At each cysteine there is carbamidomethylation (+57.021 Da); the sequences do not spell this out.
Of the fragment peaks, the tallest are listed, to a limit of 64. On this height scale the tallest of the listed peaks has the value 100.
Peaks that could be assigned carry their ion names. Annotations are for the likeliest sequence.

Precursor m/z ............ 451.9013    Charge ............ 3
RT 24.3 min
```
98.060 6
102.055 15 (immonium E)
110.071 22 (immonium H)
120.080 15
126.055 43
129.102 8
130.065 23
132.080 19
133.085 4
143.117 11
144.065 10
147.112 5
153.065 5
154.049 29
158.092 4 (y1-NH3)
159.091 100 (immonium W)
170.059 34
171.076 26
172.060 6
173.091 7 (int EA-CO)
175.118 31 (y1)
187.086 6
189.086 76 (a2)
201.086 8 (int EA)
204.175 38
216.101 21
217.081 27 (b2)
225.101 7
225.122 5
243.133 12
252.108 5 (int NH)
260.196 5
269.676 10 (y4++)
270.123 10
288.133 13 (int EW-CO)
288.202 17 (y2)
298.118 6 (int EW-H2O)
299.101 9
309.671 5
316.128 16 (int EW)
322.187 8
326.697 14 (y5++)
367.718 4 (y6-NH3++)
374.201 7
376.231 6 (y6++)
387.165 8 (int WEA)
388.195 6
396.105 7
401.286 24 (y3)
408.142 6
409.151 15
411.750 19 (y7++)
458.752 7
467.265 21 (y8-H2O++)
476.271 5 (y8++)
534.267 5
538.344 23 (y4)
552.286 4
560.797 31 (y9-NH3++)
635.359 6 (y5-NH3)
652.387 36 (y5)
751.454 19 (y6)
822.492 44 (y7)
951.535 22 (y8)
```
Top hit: SEWEAVNHLLR
Confidence in the match: 99%
Mods: none
Elemental formula: C60H92N18O18
Calculated monoisotopic mass: 1352.6837 Da
Mass error: -1.2 ppm
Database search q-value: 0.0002
Protein match: Dystrophin (Dmd, P11531)

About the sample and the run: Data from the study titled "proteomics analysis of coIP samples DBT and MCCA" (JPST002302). Source organism: Mus musculus. The sample: genotype: wild type; treatment: anti-MCCA antibody pull-down. Digestion protease: trypsin. Instrument: Q Exactive (fragmentation by HCD).